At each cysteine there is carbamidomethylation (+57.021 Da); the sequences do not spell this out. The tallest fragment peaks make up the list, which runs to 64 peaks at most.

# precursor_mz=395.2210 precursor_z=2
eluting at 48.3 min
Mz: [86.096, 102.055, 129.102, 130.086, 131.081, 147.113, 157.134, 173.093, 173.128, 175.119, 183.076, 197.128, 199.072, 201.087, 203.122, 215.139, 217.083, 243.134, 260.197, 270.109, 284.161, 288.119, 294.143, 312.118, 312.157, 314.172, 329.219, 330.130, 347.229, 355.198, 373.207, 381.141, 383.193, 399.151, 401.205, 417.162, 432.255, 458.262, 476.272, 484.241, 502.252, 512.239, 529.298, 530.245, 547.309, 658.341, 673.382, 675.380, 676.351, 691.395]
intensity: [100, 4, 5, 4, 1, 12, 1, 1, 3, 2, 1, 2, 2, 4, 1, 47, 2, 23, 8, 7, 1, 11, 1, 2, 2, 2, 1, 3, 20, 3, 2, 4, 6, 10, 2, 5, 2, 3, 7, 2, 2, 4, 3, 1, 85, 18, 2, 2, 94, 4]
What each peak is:
  147.113 y1 +K
  260.197 y2 +I
  347.229 y3 +S
  476.272 y4 +E
  547.309 y5 +A
  676.351 y6 +E
  243.134 b2 +IE
  314.172 b3 +A
  530.245 b5 +ES
  129.102 y1-H2O
  130.086 y1-NH3
  329.219 y3-H2O
  458.262 y4-H2O
  529.298 y5-H2O
  658.341 y6-H2O
  512.239 b5-H2O
  215.139 a2
  502.252 a5
  173.093 int. EA-CO
  183.076 int. EA-H2O
  199.072 int. ES-H2O
  201.087 int. EA
  217.083 int. ES
  270.109 int. AES-H2O
  288.119 int. AES
  312.118 int. EAE-H2O
  330.130 int. EAE
  401.205 int. AESI
  417.162 int. EAES
  86.096 L/I immonium
  102.055 E immonium
Hits:
1) IEAESIK (99%)
PTMs: none
Molecular formula: C34H60N8O13
Monoisotopic mass: 788.4280 Da
Bond coverage: 6 of 6
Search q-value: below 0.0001
Precursor neutral mass: 788.427 Da

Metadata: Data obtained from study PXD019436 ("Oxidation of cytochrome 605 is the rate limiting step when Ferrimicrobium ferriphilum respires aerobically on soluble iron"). Sample source (organism): Ferrimicrobium acidiphilum DSM 19497. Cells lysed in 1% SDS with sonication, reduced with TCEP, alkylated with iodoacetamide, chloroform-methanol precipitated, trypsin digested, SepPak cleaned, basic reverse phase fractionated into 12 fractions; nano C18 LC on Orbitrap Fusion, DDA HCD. Experimental condition: strain: DSM 19497; material: cells. The proteins were cleaved with trypsin. MS2 spectra: HCD, acquired on Orbitrap Fusion.